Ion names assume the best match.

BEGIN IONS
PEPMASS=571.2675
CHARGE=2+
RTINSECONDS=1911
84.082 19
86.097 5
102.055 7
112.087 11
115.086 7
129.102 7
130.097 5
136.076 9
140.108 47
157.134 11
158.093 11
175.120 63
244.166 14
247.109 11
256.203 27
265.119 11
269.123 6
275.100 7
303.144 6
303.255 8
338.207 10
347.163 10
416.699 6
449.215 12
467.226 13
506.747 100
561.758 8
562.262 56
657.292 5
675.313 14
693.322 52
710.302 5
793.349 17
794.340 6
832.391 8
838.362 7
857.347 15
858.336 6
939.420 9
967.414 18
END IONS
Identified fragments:
- 102.055: a1
- 112.087: imm(R-NH3)
- 136.076: imm(Y)
- 158.093: y1-NH3
- 175.120: y1
- 265.119: a2
- 275.100: b2-H2O
- 347.163: y5(2+)
- 416.699: y6-NH3(2+)
- 449.215: b3
- 467.226: y3
- 506.747: y7(2+)
- 562.262: p-H2O(2+)
- 675.313: b5
- 693.322: y5
- 832.391: y6-NH3
- 939.420: a7
- 967.414: b7
Peptide: EYRPEYER - secure
Molecular formula: C50H72N14O17; Intensity explained: 62%; Cleavages seen: 4 of 7; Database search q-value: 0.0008; Source protein: GPN-loop GTPase 1 (GPN1, Q9HCN4); Residues: 268-275; Taxon: Homo sapiens; Residues the ladder does not order: Y2-R3, P4-E5, Y6-E7

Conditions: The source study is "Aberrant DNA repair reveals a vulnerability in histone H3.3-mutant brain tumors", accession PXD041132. Sample species: Homo sapiens. Recorded for this sample: strain: U2OS; material: cells (histone gel bands from total extract). Digestion was done with trypsin. Data were collected with HCD fragmentation on Q Exactive HF.